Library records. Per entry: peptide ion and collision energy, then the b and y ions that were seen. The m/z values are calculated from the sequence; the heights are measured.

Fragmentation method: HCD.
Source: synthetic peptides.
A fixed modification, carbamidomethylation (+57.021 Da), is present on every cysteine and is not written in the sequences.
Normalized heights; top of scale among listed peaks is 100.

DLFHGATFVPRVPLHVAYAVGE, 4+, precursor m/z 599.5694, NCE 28
148.060 34 y1
205.082 68 y2
229.118 3 b2
304.150 3 y3
513.246 2 b4
563.307 20 b15^3
596.330 21 b16^3
620.009 57 b17^3
674.030 1 y19^3
674.363 63 b18^3
698.042 100 b19^3
704.391 4 y13^2
723.053 1 y20^3
731.065 11 b20^3
750.072 13 b21^3
775.928 6 b14^2
844.457 5 b15^2
889.420 1 b8
893.991 2 b16^2
929.510 3 b17^2
1011.041 1 b18^2
1046.560 4 b19^2

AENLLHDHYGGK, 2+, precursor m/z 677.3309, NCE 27
147.113 6 y1
201.087 18 b2
204.134 15 y2
261.156 36 y3
315.130 53 b3
407.186 4 y7^2
424.219 32 y4
428.214 46 b4
463.728 6 y8^2
465.725 2 b8^2
520.270 10 y9^2
541.298 14 b5
547.257 4 b9^2
561.278 37 y5
575.767 6 b10^2
577.291 68 y10^2
604.278 12 b11^2
641.812 12 y11^2
676.305 41 y6
678.357 19 b6
793.384 28 b7
813.364 100 y7
926.448 56 y8
930.443 20 b8
1039.532 13 y9
1093.506 18 b9
1150.528 10 b10
1153.575 13 y10
1207.549 7 b11

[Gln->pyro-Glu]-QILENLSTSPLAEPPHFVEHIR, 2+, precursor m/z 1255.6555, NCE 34
175.119 11 y1
288.203 3 y2
338.207 28 b3
425.262 16 y3
467.250 21 b4
554.305 10 y4
581.293 26 b5
653.373 8 y5
694.377 57 b6
771.415 6 y13^2
781.409 7 b7
800.441 9 y6
814.931 2 y14^2
937.500 5 y7
1034.553 12 y8
1131.606 100 y9
1260.648 11 y10
1331.686 10 y11
1444.770 4 y12
1541.822 26 y13
1628.854 9 y14
1729.902 4 y15
1816.934 6 y16